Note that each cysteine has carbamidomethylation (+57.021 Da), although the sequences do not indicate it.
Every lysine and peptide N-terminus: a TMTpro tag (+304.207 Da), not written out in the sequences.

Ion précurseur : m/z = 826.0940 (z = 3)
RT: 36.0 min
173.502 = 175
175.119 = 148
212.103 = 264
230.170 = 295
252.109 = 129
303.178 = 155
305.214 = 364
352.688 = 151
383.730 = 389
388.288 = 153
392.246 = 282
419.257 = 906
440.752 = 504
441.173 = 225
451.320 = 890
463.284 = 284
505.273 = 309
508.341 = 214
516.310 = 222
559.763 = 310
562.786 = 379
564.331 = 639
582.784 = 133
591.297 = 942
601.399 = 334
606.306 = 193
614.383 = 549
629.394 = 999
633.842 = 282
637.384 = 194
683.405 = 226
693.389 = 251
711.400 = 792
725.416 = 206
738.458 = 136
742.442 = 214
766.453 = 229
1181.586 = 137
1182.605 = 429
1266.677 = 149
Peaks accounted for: 629.394 [b3], 591.297 [b8++], 419.257 [b1], 451.320 [y1], 614.383 [y2], 440.752 [b5++], 1182.605 [y7], 383.730 [b4++], 562.786 [b7++], 305.214 [intact tag], 601.399 [a3], 505.273 [b6++], 212.103 [int PN], 766.453 [b4], 441.173 [int PNND], 516.310 [b2], 742.442 [y3], 725.416 [y3-NH3], 1181.586 [b8], 738.458 [a4], 582.784 [b8-NH3++], 252.109 [int HN]
Possible sequences: {"NPLHNEDGLPNNDQYK": "99%"}
Mods: only the fixed ones
Formula: C95[13C]14H168N26[15N]4O35
Cleavages seen: 12 of 15
Species: Rattus norvegicus
Neutral mass: 2475.260 Da
Residues whose order the peaks leave open: P10-D13

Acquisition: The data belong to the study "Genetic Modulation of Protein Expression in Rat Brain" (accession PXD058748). The biological source of the sample is Rattus norvegicus. Sample details: material: whole brain. The protein sample was treated with trypsin for digestion. MS/MS on Orbitrap Fusion, fragmentation by HCD.